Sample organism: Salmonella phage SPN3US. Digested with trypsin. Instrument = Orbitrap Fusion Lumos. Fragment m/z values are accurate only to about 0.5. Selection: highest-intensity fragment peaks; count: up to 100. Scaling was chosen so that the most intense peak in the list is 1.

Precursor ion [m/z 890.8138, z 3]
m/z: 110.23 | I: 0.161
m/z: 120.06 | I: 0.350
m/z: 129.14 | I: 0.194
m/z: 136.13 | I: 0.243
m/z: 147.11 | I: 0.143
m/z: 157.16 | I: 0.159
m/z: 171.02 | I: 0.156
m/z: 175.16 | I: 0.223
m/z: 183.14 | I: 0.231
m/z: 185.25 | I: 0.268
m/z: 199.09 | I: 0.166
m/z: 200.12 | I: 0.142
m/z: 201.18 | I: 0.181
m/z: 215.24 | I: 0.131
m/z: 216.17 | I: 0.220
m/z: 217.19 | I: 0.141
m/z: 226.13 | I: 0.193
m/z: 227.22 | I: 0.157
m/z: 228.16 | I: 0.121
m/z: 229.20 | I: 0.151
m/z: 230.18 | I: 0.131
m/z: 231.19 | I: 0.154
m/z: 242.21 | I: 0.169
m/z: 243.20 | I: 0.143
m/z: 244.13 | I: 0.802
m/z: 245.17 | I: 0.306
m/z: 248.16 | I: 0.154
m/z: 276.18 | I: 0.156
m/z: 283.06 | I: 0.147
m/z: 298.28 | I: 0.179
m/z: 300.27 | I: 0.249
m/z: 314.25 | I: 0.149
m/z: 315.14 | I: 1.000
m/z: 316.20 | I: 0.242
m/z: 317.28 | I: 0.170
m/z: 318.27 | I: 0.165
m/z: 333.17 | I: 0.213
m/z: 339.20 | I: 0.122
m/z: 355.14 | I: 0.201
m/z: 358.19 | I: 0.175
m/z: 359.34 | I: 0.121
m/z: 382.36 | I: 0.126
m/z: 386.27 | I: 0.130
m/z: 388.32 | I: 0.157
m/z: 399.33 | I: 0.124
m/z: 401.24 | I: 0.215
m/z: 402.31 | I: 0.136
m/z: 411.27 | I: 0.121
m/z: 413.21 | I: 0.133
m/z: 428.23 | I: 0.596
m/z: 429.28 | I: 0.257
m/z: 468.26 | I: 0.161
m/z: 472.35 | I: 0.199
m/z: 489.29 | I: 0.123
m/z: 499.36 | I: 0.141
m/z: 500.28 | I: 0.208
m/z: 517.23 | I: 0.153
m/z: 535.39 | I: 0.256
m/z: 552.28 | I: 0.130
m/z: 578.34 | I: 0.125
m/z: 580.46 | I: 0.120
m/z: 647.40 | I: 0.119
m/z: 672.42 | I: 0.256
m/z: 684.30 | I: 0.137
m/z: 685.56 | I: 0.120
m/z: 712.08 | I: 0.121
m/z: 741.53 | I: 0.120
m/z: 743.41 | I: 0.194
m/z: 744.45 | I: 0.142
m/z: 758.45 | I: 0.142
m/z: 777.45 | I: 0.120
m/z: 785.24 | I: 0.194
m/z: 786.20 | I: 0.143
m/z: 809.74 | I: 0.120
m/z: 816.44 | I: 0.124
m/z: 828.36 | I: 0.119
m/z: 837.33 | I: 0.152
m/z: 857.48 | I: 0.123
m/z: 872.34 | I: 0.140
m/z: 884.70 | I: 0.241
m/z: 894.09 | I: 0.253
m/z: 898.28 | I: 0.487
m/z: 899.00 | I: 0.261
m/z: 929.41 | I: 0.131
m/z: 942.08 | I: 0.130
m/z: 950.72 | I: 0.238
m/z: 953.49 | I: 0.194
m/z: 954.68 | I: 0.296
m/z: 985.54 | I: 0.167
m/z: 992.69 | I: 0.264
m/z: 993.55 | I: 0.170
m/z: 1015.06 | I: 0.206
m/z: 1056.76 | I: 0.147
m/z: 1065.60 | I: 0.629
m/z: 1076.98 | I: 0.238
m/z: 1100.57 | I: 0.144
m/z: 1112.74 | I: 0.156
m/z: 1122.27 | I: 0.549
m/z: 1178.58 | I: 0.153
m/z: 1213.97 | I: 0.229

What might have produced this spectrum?
NEALITEILHDHAIDTVIHFAGLK (confidence 0.99)

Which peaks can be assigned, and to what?
b3 315.14 | b2 244.13 | y19++ 1065.60 | b4 428.23 | y20++ 1122.27 | immonium F 120.06 | y5 535.39 | y6 672.42 | y16++ or b16++ 894.09 | y3-NH3 300.27 | y17++ 950.72 | a2 216.17 | y18++ 1015.06 | y1-H2O 129.14 | b2-H2O 226.13 | y3 317.28 | y2-H2O 242.21 | y9 985.54 | immonium H 110.23 | y4 388.32 | y10 1100.57 | y1 147.11 | b4-NH3 411.27

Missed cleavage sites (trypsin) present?
It has none.